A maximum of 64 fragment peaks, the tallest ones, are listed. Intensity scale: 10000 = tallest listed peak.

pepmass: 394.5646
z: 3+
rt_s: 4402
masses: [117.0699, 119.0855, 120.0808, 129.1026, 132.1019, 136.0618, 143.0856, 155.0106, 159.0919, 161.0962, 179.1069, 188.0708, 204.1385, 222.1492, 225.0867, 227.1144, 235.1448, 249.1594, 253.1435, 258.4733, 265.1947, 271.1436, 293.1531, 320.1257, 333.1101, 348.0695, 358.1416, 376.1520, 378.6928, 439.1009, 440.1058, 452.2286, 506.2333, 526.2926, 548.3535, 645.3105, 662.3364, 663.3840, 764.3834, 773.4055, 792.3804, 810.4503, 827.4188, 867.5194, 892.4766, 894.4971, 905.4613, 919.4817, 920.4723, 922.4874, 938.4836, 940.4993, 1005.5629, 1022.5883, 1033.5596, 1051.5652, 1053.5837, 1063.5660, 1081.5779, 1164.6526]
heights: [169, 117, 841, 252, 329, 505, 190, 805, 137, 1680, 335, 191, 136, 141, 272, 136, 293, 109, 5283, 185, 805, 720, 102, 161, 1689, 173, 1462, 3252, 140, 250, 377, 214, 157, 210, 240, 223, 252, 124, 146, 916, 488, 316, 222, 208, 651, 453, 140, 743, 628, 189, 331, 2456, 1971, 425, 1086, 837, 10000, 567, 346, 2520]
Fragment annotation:
132.1019	y1+ +L
548.3535	y4+ +RFL
663.3840	y5+ +D
810.4503	y6+ +F
1053.5837	y8+ +SR
773.4055	b6-NH3+
919.4817	b7-H2O+
920.4723	b7-NH3+
1033.5596	b8-NH3+
506.2333	internal-SRFD
120.0808	imm(F)
Peptide matches: {"KSRFDRFLL": "almost certain, 99%"}
Molecular formula: C55H88N16O13
Calculated monoisotopic mass: 1180.6717 Da
Mass error: +0.2 ppm
Bonds covered: 5 of 8
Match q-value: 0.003
Measured neutral mass: 1180.672 Da
Order not shown by the fragments: S2-R3, R6-L8

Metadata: Organism(s): Homo sapiens. Conditions of this sample: material: primary tumor tissue (colon); clinical group: colorectal adenocarcinoma; extract: HLA class I peptides (W6/32 immunoprecipitation). Sample preparation did not include digestion with a protease. MS/MS acquired on Orbitrap Ascend.